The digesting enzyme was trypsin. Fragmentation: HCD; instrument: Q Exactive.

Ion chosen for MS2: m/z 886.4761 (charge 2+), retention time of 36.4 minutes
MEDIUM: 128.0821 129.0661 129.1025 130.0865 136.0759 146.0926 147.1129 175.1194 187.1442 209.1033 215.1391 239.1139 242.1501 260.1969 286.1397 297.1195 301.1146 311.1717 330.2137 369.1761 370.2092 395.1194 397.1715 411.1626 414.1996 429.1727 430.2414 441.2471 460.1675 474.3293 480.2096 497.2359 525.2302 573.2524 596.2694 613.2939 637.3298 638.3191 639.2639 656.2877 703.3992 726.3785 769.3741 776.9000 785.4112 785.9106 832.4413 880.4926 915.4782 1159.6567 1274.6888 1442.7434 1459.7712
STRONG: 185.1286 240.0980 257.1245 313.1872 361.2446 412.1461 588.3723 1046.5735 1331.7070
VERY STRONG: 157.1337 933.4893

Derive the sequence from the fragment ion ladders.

The neutral mass calculated from the precursor m/z 886.4761 and charge 2+ is 1770.938 Da.

y series (read from the C-terminus; start 19.018, water plus a proton):
y1 147.1129: +128.0951 = K
y2 260.1969: +113.0840 = L/I
y3 361.2446: +101.0477 = T
y4 474.3293: +113.0847 = L/I
y5 588.3723: +114.0430 = N
y6 703.3992: +115.0269 = D
y7 832.4413: +129.0421 = E
y8 933.4893: +101.0480 = T
y9 1046.5735: +113.0842 = L/I
y10 1159.6567: +113.0832 = L/I
y11 1274.6888: +115.0321 = D
y12 1331.7070: +57.0182 = G
y13 1459.7712: +128.0642 = Q
What remains between the final y ion and the whole peptide (MH+)? 312.17 = a stretch that the mass alone does not identify

The b-ion series, read from the N-terminus, with a start of 1.007 (one proton):
b2 185.1286: +184.1213 = a gap that could be A + L/I
b3 313.1872: +128.0586 = Q
b4 441.2471: +128.0599 = Q
b6 613.2939: +172.0468 = a gap that could be D + G
b7 726.3785: +113.0846 = L/I

The steps fix (184.1213 Da)QQGDLLTEDNLTLK, where a mass stands for residues that they leave open. Leu and Ile weigh the same, so both are written L.

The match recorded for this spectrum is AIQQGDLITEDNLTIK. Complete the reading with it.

AI accounts for the 184.1213 gap (calc. 184.121).
Whole peptide: calculated 1770.936 Da, measured 1770.938.

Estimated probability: 99%
Peak assignments: 129.1025 y1-18 | 130.0865 y1-17 | 147.1129 y1 | 157.1337 a2 | 185.1286 b2 | 187.1442 internal IT-28 | 215.1391 internal IT | 242.1501 internal IQ | 257.1245 internal QQ | 260.1969 y2 | 286.1397 internal GDL | 301.1146 internal QGD | 313.1872 b3 | 361.2446 y3 | 370.2092 internal IQQ | 414.1996 internal QGDL | 429.1727 internal QQGD | 441.2471 b4 | 460.1675 internal TEDN | 474.3293 y4 | 588.3723 y5 | 596.2694 b6-17 | 613.2939 b6 | 703.3992 y6 | 726.3785 b7 | 785.4112 y14-18(2+) | 785.9106 y14-18(2+) iso1 | 832.4413 y7 | 915.4782 y8-18 | 933.4893 y8 | 1046.5735 y9 | 1159.6567 y10 | 1274.6888 y11 | 1331.7070 y12 | 1442.7434 y13-17 | 1459.7712 y13